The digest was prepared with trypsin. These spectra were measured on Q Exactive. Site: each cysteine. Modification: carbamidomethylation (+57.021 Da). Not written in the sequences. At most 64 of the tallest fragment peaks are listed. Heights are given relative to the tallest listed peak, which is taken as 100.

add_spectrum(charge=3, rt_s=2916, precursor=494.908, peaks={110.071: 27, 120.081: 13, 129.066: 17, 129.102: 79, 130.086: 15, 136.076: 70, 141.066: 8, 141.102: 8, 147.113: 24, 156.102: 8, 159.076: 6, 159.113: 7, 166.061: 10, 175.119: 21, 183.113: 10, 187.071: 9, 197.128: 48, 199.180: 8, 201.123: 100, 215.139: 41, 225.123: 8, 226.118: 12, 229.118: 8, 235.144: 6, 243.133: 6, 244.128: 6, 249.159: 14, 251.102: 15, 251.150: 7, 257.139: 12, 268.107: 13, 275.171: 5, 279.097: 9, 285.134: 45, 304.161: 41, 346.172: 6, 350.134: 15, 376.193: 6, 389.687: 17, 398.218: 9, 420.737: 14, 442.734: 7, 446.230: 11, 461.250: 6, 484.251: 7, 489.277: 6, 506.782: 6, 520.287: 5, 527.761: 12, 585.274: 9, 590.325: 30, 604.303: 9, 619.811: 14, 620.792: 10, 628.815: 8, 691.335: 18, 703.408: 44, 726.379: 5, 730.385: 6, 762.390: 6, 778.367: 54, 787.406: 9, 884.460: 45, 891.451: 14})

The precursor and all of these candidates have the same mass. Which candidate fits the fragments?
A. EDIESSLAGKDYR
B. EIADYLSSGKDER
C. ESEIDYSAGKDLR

It's B: EIADYLSSGKDER. Matching b and y ions: 2 for A, 13 for B and 1 for C.

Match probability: 99%
Ion assignments:
175.119,y1 +R
304.161,y2 +E
604.303,y5 +GKD
691.335,y6 +S
346.172,y6^2+
778.367,y7 +S
389.687,y7^2+
891.451,y8 +L
446.230,y8^2+
527.761,y9^2+ +Y
585.274,y10^2+ +D
620.792,y11^2+ +A
243.133,b2 +EI
225.123,b2-H2O
215.139,a2
350.134,internal-ADY
136.076,imm Y
Further peaks fit a co-eluting peptide: DIEDKPGPTAWGAK [z=3] - y1 147.113, b2 229.118, y3 275.171, y4 461.250, y7 730.385, y8 787.406, y9 884.460